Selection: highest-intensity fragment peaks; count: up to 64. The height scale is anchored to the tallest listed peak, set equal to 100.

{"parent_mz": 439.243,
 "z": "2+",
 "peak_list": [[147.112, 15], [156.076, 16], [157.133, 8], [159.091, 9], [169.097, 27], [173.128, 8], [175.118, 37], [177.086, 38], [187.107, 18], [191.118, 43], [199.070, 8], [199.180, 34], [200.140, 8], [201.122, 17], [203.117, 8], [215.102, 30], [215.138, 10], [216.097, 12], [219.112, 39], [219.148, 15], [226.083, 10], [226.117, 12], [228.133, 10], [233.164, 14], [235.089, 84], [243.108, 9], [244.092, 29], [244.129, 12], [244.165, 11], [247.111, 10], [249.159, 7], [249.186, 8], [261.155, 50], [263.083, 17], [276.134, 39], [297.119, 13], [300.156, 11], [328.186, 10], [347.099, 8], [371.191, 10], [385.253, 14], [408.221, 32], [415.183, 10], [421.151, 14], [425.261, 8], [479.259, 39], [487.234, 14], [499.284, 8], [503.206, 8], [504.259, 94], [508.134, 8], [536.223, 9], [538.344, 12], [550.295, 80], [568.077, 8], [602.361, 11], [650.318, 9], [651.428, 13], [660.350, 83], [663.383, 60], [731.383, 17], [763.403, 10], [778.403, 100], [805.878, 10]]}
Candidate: VDIAAFNK (0.99)
Modifications: none | Chemical formula: C40H64N10O12 | Source protein: Elongation factor 1-delta (EEF1D, P29692) | Neutral mass: 876.471 Da | Cleavage: one end was not made by the enzyme | Order not fixed by the main ion series: none
Fragment matches:
- y(1), 147.112
- a(2), 187.107
- b(2), 215.102
- y(2)-NH3, 244.129
- y(2), 261.155
- int(DIA), 300.156
- b(3), 328.186
- int(DIAA), 371.191
- y(3), 408.221
- y(4), 479.259
- y(5), 550.295
- y(6), 663.383
- b(7), 731.383
- y(7), 778.403

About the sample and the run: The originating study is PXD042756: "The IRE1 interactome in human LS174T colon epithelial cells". Derived from Homo sapiens. Sample details: strain: LS174T; material: colon epithelial cell line. Peptides were produced with trypsin as the protease. Tandem mass spectra were obtained on Q Exactive. Peaks come from MaxQuant's processed lists, in which most multiply charged fragments are given as 1+.